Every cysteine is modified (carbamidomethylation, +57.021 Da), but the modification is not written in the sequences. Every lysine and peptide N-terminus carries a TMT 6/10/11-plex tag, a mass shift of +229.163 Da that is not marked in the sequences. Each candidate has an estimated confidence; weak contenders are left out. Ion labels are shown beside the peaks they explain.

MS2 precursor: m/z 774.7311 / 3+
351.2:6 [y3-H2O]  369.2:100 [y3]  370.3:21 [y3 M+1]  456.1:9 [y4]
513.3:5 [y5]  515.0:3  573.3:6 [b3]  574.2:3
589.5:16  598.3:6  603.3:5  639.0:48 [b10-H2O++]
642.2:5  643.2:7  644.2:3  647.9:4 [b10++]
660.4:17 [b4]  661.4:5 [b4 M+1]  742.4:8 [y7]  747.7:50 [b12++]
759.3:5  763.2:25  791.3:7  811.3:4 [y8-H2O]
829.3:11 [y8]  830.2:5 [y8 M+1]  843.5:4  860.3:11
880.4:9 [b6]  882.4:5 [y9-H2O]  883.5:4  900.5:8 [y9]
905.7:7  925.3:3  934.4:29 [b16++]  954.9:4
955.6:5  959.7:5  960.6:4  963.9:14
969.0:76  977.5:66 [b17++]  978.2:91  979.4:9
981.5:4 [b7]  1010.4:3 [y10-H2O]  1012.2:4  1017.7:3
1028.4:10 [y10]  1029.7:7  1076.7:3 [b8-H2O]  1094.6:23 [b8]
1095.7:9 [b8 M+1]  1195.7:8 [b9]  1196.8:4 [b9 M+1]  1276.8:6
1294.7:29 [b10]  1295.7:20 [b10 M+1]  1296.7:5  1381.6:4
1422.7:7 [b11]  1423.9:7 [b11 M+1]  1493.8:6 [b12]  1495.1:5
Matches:
1. ETISGYTLTVQASDNGSPPR - 99%
PTMs: only the fixed ones
Formula: C96[13C]4H161N26[15N]O36
Calculated monoisotopic mass: 2321.1702 Da
Intensity explained: 61%
Bonds covered: 13 of 19
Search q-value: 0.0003
Neutral mass: 2321.171 Da

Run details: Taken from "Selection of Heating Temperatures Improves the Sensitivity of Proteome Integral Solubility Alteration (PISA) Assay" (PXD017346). The material is from Homo sapiens. Sample conditions: material: cell line lysate. Digestion protease: trypsin. Spectra were recorded on Orbitrap Fusion using CID fragmentation. Low-resolution MS/MS; allow 0.5 m/z on fragment masses.